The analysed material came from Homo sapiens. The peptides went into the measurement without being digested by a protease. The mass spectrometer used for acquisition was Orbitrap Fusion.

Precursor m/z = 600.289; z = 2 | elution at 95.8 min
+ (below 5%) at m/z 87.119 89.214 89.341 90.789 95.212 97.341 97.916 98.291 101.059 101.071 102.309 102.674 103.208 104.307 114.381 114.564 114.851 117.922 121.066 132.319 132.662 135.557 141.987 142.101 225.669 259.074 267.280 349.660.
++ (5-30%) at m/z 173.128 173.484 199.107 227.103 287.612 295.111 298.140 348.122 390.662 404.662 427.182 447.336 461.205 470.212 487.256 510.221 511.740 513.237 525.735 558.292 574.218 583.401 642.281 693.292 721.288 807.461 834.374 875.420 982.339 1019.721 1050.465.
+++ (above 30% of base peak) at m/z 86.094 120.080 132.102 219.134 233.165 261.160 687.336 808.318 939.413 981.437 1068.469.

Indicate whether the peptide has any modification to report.
Yes; oxidation on M7.

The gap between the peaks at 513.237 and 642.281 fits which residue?
Observed difference: 129.044. Matching residue: glutamate (E). Residue mass: 129.043.

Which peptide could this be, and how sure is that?
FLPEAEM[Oxidation]FSL (near certain, 99%)

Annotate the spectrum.
imm(L/I) at 86.094; imm(F) at 120.080; y(1) at 132.102; PE-CO internal at 199.107; y(2) at 219.134; PE internal at 227.103; a(2) at 233.165; b(2) at 261.160; M[Oxidation]F internal at 295.111; PEA internal at 298.140; AEM[Oxidation] internal at 348.122; PEAE internal at 427.182; b(4) at 487.256; y(4) at 513.237; b(5) at 558.292; PEAEM[Oxidation] internal at 574.218; y(5) at 642.281; b(6) at 687.336; PEAEM[Oxidation]F internal at 721.288; b(7) at 834.374; y(8)-CH4SO at 875.420; y(8) at 939.413; b(8) at 981.437; b(9)-H2O at 1050.465; b(9) at 1068.469